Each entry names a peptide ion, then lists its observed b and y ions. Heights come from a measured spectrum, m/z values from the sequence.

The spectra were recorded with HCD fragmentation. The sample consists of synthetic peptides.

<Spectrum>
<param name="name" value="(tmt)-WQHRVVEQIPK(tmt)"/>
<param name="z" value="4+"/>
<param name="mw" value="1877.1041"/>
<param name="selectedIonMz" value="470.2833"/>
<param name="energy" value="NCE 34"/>
<x>237.168 345.873 376.276 388.887 416.250 419.238 431.574 468.772 469.268 473.328 518.306 544.308 582.827 646.857 703.399</x>
<abundance>34 1 25 6 2 5 10 4 2 100 7 1 54 83 3</abundance>
<label>"y2^2" "b6^3" "y1" "b7^3" "b1" "b4^2" "b8^3" "b5^2" "b9^3" "y2" "b6^2" "b2" "b7^2" "b8^2" "b9^2"</label>
</Spectrum>

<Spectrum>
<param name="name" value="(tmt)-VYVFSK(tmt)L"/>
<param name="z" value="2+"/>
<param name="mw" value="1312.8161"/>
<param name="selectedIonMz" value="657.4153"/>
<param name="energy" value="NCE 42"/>
<x>329.239 489.360 492.302 493.300 576.392 591.370 591.868 723.460 738.439 822.529 825.471 985.592</x>
<abundance>100 27 93 14 40 56 5 41 23 18 9 26</abundance>
<label>"b1" "y2" "b2" "y6^2" "y3" "b3" "b6^2" "y4" "b4" "y5" "b5" "y6"</label>
</Spectrum>

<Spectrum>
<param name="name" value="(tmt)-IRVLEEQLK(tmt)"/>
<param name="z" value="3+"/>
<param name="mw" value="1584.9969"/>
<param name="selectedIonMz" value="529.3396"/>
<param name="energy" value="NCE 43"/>
<x>250.181 299.716 343.254 356.258 376.276 420.779 485.300 489.360 499.355 549.329 598.424 605.871 617.418 622.382 746.461 840.550 875.504 969.593 988.588 1087.656 1097.652 1210.736</x>
<abundance>41 5 27 6 100 27 32 58 14 23 4 3 18 2 15 18 8 29 7 4 13 3</abundance>
<label>"b2^2" "b3^2" "b1" "b4^2" "y1" "b5^2" "b6^2" "y2" "b2" "b7^2" "b3" "b8^2" "y3" "y8^2" "y4" "b5" "y5" "b6" "y6" "y7" "b7" "b8"</label>
</Spectrum>

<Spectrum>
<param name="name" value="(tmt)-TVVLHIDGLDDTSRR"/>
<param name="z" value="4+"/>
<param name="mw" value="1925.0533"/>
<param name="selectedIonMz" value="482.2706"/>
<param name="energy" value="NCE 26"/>
<x>175.119 260.154 317.667 390.252 428.881 430.286 446.795 460.233 504.308 517.747 529.355 532.819 574.289 584.654 589.361 642.439 642.818 646.874 699.360 704.388 779.498</x>
<abundance>4 63 40 61 43 11 10 41 17 82 36 9 100 3 3 66 31 28 3 43 3</abundance>
<label>"y1" "y4^2" "y5^2" "b5^2" "y11^3" "b2" "b6^2" "y8^2" "b7^2" "y9^2" "b3" "b8^2" "y10^2" "b14^3" "b9^2" "b4" "y11^2" "b10^2" "y12^2" "b11^2" "b5"</label>
</Spectrum>

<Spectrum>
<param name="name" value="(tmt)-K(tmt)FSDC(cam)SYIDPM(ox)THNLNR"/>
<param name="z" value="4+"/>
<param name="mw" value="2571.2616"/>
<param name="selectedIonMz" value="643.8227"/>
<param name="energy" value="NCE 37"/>
<x>175.119 289.162 294.218 327.178 367.752 377.701 402.246 411.268 451.219 468.781 499.745 516.289 548.797 587.428 592.313 653.348 673.844 730.386 754.395 787.900 836.426 901.431 936.555 998.484 1113.511 1183.618 1574.792</x>
<abundance>13 4 2 13 2 6 8 4 4 42 23 29 20 3 63 25 48 14 31 100 2 3 4 6 2 3 2</abundance>
<label>"y1" "y2" "b1^2" "y5^2" "b2^2" "y6^2" "y3" "b3^2" "y7^2" "b4^2" "y8^2" "y4" "b5^2" "b1" "b6^2" "y5" "b7^2" "b8^2" "y6" "b9^2" "b10^2" "y7" "b4" "y8" "y9" "b6" "b9"</label>
</Spectrum>

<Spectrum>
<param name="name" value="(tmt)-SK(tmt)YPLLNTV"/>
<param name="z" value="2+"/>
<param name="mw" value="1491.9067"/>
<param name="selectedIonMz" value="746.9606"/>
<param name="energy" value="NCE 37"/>
<x>118.086 219.134 317.202 333.177 467.792 524.334 580.876 637.897 656.398 688.421 819.461 837.523 934.576 1047.660 1160.744 1176.719 1274.787</x>
<abundance>1 11 4 2 15 100 54 62 3 11 1 14 2 9 4 1 2</abundance>
<label>"y1" "y2" "b1" "y3" "b4^2" "b5^2" "b6^2" "b7^2" "y6" "b8^2" "y7" "b3" "b4" "b5" "b6" "y8" "b7"</label>
</Spectrum>

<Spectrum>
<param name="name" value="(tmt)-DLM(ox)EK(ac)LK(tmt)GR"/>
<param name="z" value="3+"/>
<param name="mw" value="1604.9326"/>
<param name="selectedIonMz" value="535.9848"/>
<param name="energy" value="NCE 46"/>
<x>175.119 232.140 295.203 345.197 351.745 436.798 458.281 501.319 589.398 605.317 702.482 734.359 872.588 1001.630</x>
<abundance>38 19 5 100 10 30 48 14 5 3 4 3 3 3</abundance>
<label>"y1" "y2" "y3^2" "b1" "y4^2" "y5^2" "b2" "y6^2" "y3" "b3" "y4" "b4" "y5" "y6"</label>
</Spectrum>

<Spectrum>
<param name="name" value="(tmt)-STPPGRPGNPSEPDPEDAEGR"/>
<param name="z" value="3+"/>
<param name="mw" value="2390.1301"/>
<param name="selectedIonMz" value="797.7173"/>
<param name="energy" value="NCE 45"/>
<x>175.119 181.095 232.140 317.202 361.183 413.243 418.250 432.220 639.344 669.377 676.290 703.865 773.342 809.905 888.369 980.466 985.422 987.451 1093.595 1298.550 1566.667</x>
<abundance>19 1 40 21 3 3 30 54 2 4 1 9 100 16 1 1 7 1 2 3 2</abundance>
<label>"y1" "y3^2" "y2" "b1" "y3" "b6^2" "b2" "y4" "b11^2" "b5" "y6" "b12^2" "y7" "b14^2" "y8" "b17^2" "y9" "y19^2" "b9" "y12" "y15"</label>
</Spectrum>